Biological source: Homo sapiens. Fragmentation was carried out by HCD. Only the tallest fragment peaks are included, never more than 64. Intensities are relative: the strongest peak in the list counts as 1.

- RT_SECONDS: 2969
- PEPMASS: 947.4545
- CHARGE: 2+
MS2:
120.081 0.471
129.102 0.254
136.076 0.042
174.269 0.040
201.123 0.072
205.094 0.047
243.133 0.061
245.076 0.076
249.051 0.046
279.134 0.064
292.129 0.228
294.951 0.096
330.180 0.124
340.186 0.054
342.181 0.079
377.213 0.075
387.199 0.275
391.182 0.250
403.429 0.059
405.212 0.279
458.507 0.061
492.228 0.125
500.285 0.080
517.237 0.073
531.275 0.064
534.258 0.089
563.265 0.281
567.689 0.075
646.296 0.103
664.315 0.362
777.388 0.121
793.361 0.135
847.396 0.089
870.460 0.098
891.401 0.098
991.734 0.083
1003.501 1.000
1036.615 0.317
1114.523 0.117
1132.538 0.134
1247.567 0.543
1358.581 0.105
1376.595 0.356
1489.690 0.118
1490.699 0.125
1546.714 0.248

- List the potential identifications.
  LSFGLEDEPLETATKEN(deam) [0.99]

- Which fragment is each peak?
  391.182,y3
492.228,y4
563.265,y5
664.315,y6
793.361,y7
1003.501,y9
1132.538,y10
1247.567,y11
1376.595,y12
1489.690,y13
1546.714,y14
847.396,y15++
201.123,b2
405.212,b4
891.401,b8
245.076,y2-H2O
646.296,y6-H2O
1114.523,y10-H2O
1358.581,y12-H2O
330.180,b3-H2O
387.199,b4-H2O
500.285,b5-H2O
243.133,internal LE
292.129,internal SFG
340.186,internal EPL
120.081,immonium F
1490.699,y13 iso1

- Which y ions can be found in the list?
  y3, y4, y5, y6, y7, y9, y10, y11, y12, y13, y14 and y15.